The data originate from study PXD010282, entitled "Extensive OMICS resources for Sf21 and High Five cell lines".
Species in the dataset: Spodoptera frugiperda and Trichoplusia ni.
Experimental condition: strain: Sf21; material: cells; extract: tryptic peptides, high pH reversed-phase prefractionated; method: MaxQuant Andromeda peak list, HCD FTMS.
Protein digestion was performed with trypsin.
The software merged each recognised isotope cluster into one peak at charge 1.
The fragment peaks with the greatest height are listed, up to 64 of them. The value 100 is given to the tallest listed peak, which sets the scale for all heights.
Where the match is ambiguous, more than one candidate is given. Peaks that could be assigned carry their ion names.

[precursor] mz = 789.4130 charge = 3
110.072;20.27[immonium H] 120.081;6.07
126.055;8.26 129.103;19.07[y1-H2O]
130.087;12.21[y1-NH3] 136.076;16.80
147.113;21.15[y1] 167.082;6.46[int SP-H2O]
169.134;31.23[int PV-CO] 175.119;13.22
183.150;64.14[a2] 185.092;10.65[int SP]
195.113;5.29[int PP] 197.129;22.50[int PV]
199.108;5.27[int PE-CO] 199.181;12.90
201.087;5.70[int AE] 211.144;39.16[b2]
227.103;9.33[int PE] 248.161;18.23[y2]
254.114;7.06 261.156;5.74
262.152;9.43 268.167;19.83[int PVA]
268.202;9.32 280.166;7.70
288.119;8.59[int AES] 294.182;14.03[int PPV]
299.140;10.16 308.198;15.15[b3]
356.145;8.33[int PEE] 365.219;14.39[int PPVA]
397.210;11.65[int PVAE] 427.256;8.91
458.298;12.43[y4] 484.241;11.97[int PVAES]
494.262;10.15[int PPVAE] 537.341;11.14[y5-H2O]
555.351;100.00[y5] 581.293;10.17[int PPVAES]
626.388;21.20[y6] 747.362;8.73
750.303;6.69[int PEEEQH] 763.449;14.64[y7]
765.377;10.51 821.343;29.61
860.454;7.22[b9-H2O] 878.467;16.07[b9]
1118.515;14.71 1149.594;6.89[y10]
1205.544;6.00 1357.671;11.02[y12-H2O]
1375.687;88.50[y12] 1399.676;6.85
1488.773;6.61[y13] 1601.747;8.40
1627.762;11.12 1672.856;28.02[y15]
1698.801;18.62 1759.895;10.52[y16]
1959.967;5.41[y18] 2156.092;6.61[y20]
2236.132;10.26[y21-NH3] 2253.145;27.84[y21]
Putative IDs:
#1 LPPVAESPSLPEEEQHAPPLTK (confidence 99%)
Chemical formula: C106H168N26O35 | Bonds covered: 15 of 21 | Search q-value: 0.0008 | Residues whose order the peaks leave open: A5-E6, P8-S9, P11-E12, E13-Q15, P19-L20